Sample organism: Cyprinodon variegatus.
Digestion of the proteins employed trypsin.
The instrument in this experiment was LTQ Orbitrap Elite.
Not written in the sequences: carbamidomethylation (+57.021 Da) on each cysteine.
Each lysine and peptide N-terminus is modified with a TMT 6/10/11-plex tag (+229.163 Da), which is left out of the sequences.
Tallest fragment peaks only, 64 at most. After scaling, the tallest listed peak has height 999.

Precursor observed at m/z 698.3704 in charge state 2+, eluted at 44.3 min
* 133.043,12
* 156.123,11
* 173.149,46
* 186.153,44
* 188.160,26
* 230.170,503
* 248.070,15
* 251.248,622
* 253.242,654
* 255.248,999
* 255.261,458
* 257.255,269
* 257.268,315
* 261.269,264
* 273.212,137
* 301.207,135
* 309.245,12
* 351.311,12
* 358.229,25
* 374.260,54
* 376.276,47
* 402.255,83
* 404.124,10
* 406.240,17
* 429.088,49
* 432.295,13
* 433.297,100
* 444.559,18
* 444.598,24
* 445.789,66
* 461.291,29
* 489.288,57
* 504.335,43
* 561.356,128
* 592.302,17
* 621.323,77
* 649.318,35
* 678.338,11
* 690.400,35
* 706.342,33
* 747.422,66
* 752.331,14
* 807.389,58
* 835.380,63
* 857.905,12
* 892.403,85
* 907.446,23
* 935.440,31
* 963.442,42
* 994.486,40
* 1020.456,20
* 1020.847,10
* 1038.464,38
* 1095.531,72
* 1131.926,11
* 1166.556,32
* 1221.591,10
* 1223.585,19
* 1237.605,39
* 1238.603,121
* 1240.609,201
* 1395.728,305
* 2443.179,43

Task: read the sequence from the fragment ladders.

The uncharged mass of the precursor at m/z 698.3704 (2+) is 1394.726 Da.

y series, C-terminal end first, starting from the mass of water plus a proton (19.018):
y1 376.276: +357.258 = K(+229.16)
y2 433.297: +57.021 = G
y3 504.335: +71.038 = A
y4 561.356: +57.021 = G
y5 690.400: +129.044 = E
y6 747.422: +57.022 = G
y7 907.446: +160.024 = C(+57.02)
y8 994.486: +87.040 = S
y9 1095.531: +101.045 = T
End of the y ladder to MH+: 300.20 = A with the terminal +229.16

b fragments, read from the N-terminus, starting with one proton (1.007):
b1 301.207: +300.200 = A with the terminal +229.16
b2 402.255: +101.048 = T
b3 489.288: +87.033 = S
b4 649.318: +160.030 = C(+57.02)
b5 706.342: +57.024 = G
b6 835.380: +129.038 = E
b7 892.403: +57.023 = G
b8 963.442: +71.039 = A
b9 1020.456: +57.014 = G
MH+ - H2O - last b ion: 357.27 = K(+229.16)

It matches ATSCGEGAGK, which is 1394.723 Da by calculation.

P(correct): 0.99
Peaks accounted for: 133.043 = imm C(cam), 230.170 = tag ion, 273.212 = a1, 301.207 = b1, 374.260 = a2, 376.276 = y1, 402.255 = b2, 433.297 = y2, 461.291 = a3, 489.288 = b3, 504.335 = y3, 561.356 = y4, 621.323 = a4, 649.318 = b4, 690.400 = y5, 706.342 = b5, 747.422 = y6, 807.389 = a6, 835.380 = b6, 892.403 = b7, 907.446 = y7, 935.440 = a8, 963.442 = b8, 994.486 = y8, 1020.456 = b9, 1095.531 = y9, 1395.728 = precursor